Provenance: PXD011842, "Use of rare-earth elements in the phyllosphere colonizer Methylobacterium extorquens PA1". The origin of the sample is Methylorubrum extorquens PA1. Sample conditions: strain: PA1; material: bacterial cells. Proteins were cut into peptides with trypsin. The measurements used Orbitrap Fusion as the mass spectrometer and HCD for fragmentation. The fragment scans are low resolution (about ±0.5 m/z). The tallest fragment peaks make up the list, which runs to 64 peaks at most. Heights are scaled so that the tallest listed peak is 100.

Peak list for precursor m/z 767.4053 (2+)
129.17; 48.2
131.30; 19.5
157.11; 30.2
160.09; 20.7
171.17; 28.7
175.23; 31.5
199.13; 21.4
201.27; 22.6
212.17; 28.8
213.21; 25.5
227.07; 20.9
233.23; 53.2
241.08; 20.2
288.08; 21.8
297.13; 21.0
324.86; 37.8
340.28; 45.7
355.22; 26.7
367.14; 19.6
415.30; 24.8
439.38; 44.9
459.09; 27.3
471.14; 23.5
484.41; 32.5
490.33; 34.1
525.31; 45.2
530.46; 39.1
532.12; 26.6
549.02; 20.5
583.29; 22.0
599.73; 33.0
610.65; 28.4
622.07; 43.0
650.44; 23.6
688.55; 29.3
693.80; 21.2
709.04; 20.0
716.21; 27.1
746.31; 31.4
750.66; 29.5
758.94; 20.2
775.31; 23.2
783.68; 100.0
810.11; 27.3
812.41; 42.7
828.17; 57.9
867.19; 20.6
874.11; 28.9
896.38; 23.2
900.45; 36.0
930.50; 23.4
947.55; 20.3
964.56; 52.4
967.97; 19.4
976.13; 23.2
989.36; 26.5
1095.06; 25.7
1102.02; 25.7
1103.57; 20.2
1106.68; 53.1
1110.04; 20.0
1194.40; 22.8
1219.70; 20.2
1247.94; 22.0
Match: LILVMPETM[Oxidation]SVER (prob. 90%)
Formula: C66H116N16O21S2
Precursor error: +1.2 ppm
Intensity explained: 12%
Backbone bonds with an ion: 5 of 12
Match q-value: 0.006
Observed mass: 1532.796 Da
Order not shown by the fragments: P6-M9, S10-E12
Peak identities:
- 175.23: y1
- 490.33: y4
- 964.56: y8
- 340.28: b3
- 439.38: b4
- 157.11: y1-18